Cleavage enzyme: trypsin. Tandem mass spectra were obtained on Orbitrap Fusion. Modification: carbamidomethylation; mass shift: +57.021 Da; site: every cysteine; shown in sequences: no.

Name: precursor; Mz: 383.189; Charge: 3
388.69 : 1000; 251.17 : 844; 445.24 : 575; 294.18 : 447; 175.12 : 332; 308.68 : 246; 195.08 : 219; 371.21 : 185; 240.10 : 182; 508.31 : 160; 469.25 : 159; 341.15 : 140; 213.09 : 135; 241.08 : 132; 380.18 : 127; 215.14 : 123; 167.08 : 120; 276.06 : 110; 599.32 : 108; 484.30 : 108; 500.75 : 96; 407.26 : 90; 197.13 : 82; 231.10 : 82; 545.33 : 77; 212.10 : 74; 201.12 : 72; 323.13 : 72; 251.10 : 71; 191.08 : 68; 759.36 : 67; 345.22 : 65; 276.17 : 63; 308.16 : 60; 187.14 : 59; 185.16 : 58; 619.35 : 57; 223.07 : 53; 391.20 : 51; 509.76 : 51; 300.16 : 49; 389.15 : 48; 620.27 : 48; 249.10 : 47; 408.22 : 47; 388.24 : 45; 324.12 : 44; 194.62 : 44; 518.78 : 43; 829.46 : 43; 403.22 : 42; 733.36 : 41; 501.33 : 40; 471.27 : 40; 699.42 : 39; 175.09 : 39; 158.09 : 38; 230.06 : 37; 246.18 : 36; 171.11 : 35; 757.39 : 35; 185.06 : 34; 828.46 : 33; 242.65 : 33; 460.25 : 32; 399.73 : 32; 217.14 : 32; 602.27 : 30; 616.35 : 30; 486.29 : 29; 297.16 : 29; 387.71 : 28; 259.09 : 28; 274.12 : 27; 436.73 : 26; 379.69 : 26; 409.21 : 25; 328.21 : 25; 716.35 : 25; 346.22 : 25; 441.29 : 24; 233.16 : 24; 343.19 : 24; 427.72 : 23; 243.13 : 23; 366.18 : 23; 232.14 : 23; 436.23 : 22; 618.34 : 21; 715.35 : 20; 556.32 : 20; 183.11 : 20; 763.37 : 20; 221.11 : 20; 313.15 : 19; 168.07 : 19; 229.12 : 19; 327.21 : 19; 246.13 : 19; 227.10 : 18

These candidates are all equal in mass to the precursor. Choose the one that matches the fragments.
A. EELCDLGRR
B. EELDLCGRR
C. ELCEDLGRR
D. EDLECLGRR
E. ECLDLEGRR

Answer: A (EELCDLGRR).

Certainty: 99%
Labelled peaks: 175.12 = y1; 388.24 = y3; 194.62 = y3^2; 501.33 = y4; 251.17 = y4^2; 616.35 = y5; 308.68 = y5^2; 388.69 = y6^2; 445.24 = y7^2; 297.16 = y7^3; 509.76 = y8^2; 259.09 = b2; 158.09 = y1-17; 371.21 = y3-17; 484.30 = y4-17; 242.65 = y4-17^2; 599.32 = y5-17; 759.36 = y6-17; 379.69 = y6-18^2; 380.18 = y6-17^2; 436.23 = y7-18^2; 436.73 = y7-17^2; 500.75 = y8-18^2; 241.08 = b2-18; 231.10 = a2; 171.11 = int. LG; 201.12 = int. DL-28; 215.14 = int. EL-28; 229.12 = int. DL; 243.13 = int. EL; 246.13 = int. LC-28; 274.12 = int. LC; 276.06 = int. CD; 327.21 = int. LGR; 389.15 = int. LCD